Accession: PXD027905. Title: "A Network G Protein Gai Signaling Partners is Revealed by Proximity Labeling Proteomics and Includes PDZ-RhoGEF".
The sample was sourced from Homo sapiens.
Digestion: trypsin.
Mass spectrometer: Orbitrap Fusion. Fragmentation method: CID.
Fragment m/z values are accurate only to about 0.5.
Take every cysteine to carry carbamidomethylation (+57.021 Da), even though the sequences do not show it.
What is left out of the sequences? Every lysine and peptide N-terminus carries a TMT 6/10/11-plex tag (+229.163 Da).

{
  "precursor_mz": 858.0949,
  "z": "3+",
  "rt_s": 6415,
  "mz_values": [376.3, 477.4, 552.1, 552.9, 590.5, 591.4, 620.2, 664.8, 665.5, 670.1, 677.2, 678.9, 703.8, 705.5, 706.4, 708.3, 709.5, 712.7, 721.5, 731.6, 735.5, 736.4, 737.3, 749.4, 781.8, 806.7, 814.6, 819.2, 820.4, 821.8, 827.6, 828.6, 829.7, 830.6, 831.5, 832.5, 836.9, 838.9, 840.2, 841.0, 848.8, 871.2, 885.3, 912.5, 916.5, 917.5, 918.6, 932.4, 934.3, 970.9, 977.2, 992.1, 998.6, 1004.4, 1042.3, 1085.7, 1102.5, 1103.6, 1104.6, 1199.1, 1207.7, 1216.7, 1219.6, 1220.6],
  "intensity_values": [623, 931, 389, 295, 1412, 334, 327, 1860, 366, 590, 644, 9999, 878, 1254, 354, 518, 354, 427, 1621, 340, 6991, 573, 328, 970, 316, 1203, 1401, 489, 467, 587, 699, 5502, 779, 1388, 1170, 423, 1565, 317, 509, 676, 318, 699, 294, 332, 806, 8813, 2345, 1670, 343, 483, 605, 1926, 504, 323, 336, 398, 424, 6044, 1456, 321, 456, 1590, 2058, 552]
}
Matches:
1) TCEEPASSGAHIWPDDITK - 0.99
Chemical formula: C106[13C]8H176N26[15N]2O37S; Error: -2.0 ppm; Intensity explained: 66%; Organism: Homo sapiens; Neutral mass: 2571.263 Da; Order taken from the database: T1-E3, P5-S7, S8-A10, P14-D15
Explained peaks:
ion	m/z
b11^2	678.9
y6	917.5
b12^2	735.5
y7	1103.6
b13^2 or y13^2	828.6
y6 isotope	918.6
b10	1219.6
b16^2	992.1
y8	1216.7
y7 isotope	1104.6
y3	590.5
y4	705.5
b4	749.4
y2	477.4
y1	376.3
y16^2	977.2
b10 isotope	1220.6
y7-H2O	1085.7
y4 isotope	706.4
y3 isotope	591.4
y15^2	912.5
b3	620.2
b7	1004.4